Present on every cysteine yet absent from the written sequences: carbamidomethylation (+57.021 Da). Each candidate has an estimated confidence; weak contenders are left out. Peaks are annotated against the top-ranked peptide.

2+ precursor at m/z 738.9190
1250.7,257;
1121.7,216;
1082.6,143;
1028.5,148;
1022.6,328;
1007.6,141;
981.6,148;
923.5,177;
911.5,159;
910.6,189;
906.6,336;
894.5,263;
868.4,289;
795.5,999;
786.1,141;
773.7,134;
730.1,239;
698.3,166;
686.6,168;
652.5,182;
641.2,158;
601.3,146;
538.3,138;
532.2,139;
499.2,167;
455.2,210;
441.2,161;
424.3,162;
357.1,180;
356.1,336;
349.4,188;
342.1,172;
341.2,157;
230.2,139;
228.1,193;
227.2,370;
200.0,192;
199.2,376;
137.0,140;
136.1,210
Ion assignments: 199.2 [a2]; 227.2 [b2]; 356.1 [b3]; 455.2 [b4]; 538.3 [y5]; 698.3 [y6]; 730.1 [p-H2O(2+)]; 795.5 [y7]; 923.5 [y8]; 1022.6 [y9]; 1121.7 [y10]; 1250.7 [y11]
Hits:
#1 LLEVVQPCLQAAK[+8.0142] (confidence 99%)
Mods: a heavy SILAC label on K13 | Mass error: -1.8 ppm | Matched intensity: 44% | Bonds covered: 7 of 12 | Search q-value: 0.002 | From protein: E3 ubiquitin-protein ligase HUWE1 (HUWE1, Q7Z6Z7) | Residues: 1560-1572 | Protein's organism: Homo sapiens | Neutral mass: 1475.823 Da | Order not fixed by the main ion series: L9-K13

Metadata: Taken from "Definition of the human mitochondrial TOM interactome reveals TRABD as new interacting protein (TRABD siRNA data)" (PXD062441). The sample derives from Homo sapiens. Conditions of this sample: strain: HEK293 Flp-In T-REx; material: whole cell lysate; medium: SILAC DMEM high glucose with 10% dialyzed FBS; time: 72 h after siRNA transfection; silac mix: TRABD siRNA versus non-targeting siRNA. Protein cleavage by trypsin. Data were collected with HCD fragmentation on Orbitrap Ascend. Fragment masses are of low resolution, good to about 0.5 m/z.